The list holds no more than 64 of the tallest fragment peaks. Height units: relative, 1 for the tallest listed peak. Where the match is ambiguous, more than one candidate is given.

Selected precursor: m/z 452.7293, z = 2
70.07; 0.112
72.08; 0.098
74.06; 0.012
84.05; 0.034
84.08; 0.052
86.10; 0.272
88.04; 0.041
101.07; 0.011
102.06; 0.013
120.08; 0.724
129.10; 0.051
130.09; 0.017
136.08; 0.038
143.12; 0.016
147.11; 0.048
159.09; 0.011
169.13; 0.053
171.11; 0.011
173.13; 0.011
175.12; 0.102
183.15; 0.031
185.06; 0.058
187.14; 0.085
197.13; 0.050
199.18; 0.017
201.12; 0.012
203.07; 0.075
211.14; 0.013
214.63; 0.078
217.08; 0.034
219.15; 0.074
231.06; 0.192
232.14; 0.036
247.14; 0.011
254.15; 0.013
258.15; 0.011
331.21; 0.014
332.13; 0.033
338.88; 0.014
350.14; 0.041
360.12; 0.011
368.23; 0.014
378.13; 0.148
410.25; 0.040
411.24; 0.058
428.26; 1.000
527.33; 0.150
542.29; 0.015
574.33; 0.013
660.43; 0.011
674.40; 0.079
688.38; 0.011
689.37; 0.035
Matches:
1. DDFVPVGR | 0.99
Formula: C40H61N11O13 | Explained intensity: 76% | Bonds covered: 6 of 7 | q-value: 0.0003 | Protein: Reverse transcriptase domain-containing protein (SMACR_06591, A0A8S8ZYK5) | Position in protein: 141-148 | Protein's organism: Sordaria macrospora
Ions assigned: y1+ at 175.12, y2+ at 232.14, y3+ at 331.21, y4+ at 428.26, y4++ at 214.63, y5+ at 527.33, y6+ at 674.40, b2+ at 231.06, b3+ at 378.13, y4-H2O+ at 410.25, y4-NH3+ at 411.24, b3-H2O+ at 360.12, a1+ at 88.04, a2+ at 203.07, a3+ at 350.14, int VP-CO at 169.13, int VP at 197.13, int FV-CO at 219.15, int FV at 247.14, int PVG at 254.15, imm. P at 70.07, imm. V at 72.08, imm. F at 120.08

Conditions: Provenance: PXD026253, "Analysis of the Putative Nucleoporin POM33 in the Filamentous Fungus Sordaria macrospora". The sample was obtained from Sordaria macrospora. Conditions of this sample: material: mycelium; medium: biomalt maize medium (BMM), liquid; time: 3 days growth; extract: anti-TagRFP-T pulldown, in-gel tryptic digest. The proteins were cleaved with trypsin. Analysis was carried out on Q Exactive HF. Charge deconvolution was applied to those fragments whose charge was readable.